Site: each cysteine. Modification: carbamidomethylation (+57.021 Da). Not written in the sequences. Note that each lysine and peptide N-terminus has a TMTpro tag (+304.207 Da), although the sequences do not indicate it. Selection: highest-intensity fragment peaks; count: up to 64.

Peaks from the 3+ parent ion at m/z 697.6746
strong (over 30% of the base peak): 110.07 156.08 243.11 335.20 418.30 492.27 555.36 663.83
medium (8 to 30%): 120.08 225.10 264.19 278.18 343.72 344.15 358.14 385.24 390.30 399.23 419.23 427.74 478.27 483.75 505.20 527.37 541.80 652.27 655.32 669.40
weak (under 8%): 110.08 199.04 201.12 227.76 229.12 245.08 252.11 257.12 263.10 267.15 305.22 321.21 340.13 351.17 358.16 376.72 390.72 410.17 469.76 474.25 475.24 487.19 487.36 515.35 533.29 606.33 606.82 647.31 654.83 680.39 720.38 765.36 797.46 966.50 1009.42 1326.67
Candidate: LHNQGEVEDIFFDSH, 0.99
Calculated mass: 2090.0030 Da
Backbone bonds with an ion: 14 of 14
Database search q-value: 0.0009
Protein match: Protocadherin Fat 1 (FAT1, Q14517)
Location: 693-707
Observed mass: 2090.002 Da
Peak identities: 110.07 (immonium H), 120.08 (immonium F), 156.08 (y1), 201.12 (EV-CO internal), 225.10 (y2-H2O), 229.12 (EV internal), 243.11 (y2), 245.08 (ED internal), 252.11 (HN internal), 263.10 (FD internal), 278.18 (b2^2), 305.22 (whole tag), 335.20 (b3^2), 340.13 (y3-H2O), 344.15 (VED internal), 358.14 (y3), 358.16 (EVE internal), 390.30 (a1), 390.72 (b4-NH3^2), 399.23 (b4^2), 410.17 (FFD internal), 418.30 (b1), 419.23 (b5-NH3^2), 427.74 (b5^2), 483.75 (b6-NH3^2), 487.19 (y4-H2O), 492.27 (b6^2), 505.20 (y4), 527.37 (a2), 533.29 (b7-NH3^2), 541.80 (b7^2), 555.36 (b2), 606.33 (b8^2), 606.82 (b8^2 isotope), 652.27 (y5), 654.83 (b9-H2O^2), 655.32 (b9-NH3^2), 663.83 (b9^2), 669.40 (b3), 720.38 (b10^2), 765.36 (y6), 797.46 (b4), 966.50 (b6-NH3), 1009.42 (y8), 1326.67 (b9)

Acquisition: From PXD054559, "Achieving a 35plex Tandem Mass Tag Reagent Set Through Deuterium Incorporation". In terms of species, the sample is from Homo sapiens. The sample: material: cells. Digestion enzyme: trypsin. Tandem mass spectra were obtained by HCD.